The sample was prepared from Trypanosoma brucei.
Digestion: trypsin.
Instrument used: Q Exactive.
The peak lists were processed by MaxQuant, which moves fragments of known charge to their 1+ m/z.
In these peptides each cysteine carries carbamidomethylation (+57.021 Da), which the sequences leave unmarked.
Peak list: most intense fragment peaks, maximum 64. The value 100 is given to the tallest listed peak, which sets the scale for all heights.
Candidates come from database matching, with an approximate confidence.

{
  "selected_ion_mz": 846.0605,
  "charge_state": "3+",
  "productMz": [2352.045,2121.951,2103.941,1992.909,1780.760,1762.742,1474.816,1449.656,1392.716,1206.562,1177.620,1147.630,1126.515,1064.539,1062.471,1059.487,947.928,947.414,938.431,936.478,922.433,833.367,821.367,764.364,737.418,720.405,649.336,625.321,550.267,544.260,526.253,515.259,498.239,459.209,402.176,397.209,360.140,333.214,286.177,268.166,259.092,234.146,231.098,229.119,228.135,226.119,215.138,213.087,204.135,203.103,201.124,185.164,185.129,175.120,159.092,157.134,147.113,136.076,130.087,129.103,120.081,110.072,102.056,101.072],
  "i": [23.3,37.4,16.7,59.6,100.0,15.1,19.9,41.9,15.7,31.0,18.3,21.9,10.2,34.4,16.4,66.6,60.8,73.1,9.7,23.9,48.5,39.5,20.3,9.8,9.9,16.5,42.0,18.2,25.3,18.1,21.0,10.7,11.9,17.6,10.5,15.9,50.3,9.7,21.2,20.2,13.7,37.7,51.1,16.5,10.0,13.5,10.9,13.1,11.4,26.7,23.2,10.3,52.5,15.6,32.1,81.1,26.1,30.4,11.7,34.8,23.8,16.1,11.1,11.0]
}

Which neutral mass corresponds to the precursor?
Computed: 2535.160 Da. Method: (m/z − 1.00728) × 3.

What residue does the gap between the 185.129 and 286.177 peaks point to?
They sit 101.048 apart, and that matches threonine (T) (residue mass 101.048).

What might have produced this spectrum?
ALTEEVIDSEGWFHTGDVGCVSK
Certainty: confident
Other contenders: none close

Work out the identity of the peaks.
147.113 y1; 234.146 y2; 333.214 y3; 550.267 y5; 649.336 y6; 764.364 y7; 922.433 y9; 1059.487 y10; 1206.562 y11; 1449.656 y13; 833.367 y15++; 1780.760 y16; 947.414 y17++; 1992.909 y18; 2121.951 y19; 2352.045 y21; 185.129 b2; 286.177 b3; 544.260 b5; 129.103 y1-H2O; 130.087 y1-NH3; 1762.742 y16-H2O; 938.431 y17-H2O++; 2103.941 y19-H2O; 268.166 b3-H2O; 397.209 b4-H2O; 526.253 b5-H2O; 625.321 b6-H2O; 1126.515 b11-H2O; 157.134 a2; 201.124 int EV-CO; 203.103 int TE-CO; 213.087 int TE-H2O; 215.138 int LT; 229.119 int EV; 231.098 int TE; 259.092 int EE; 360.140 int TEE; 459.209 int TEEV; 102.056 Imm-E; 110.072 Imm-H; 120.081 Imm-F; 159.092 Imm-W

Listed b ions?
b2, b3 and b5.

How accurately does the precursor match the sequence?
Error +0.4 ppm vs. calculated m/z 846.0602.

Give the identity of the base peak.
The peak at m/z 1780.760 is assigned to y16, which represents the last 16 residues (DSEGWFHTGDVGCVSK), charge 1+.